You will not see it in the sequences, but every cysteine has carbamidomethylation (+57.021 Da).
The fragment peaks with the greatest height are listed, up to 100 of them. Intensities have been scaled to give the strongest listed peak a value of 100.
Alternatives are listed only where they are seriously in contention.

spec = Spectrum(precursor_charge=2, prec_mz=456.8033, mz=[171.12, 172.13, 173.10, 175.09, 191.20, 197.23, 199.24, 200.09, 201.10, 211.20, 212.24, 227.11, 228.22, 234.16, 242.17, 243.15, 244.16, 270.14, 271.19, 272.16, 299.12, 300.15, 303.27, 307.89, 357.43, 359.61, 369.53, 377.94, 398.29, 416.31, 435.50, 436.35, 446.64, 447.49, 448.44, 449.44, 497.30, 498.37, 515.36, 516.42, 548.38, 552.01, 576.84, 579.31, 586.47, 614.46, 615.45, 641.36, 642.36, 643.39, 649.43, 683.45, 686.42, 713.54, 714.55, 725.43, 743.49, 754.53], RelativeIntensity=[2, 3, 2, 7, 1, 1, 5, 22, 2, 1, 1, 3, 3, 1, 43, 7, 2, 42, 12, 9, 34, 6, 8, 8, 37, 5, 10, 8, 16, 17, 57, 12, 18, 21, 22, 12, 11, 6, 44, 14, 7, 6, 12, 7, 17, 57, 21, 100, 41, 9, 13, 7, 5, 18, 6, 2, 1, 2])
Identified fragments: y1 (175.09) | y2 (303.27) | y3 (416.31) | y4 (515.36) | y5 (614.46) | y5^2 (307.89) | y6 (713.54) | y6^2 (357.43) | b2 (200.09) | b3 (299.12) | b5 (497.30) | a2 (172.13) | b4 or y3-H2O (398.29) | y4 M+1 (516.42) | y5 M+1 (615.45) | y6 M+1 (714.55)
Top candidate: [Carbamyl]-GVVVVIKR (moderate, 70%) / another sequence or form (very low, 30%)
Neutral mass: 911.592 Da

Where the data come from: The study covers Homo sapiens and Mus musculus. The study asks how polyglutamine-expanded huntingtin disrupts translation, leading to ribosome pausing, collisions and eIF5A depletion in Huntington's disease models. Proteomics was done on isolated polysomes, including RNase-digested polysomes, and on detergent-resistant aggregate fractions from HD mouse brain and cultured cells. Sample details: method: CID, ion trap MS/MS peak list (MaxQuant). Enzymatic digestion was performed using trypsin. Fragment masses are of low resolution, good to about 0.5 m/z.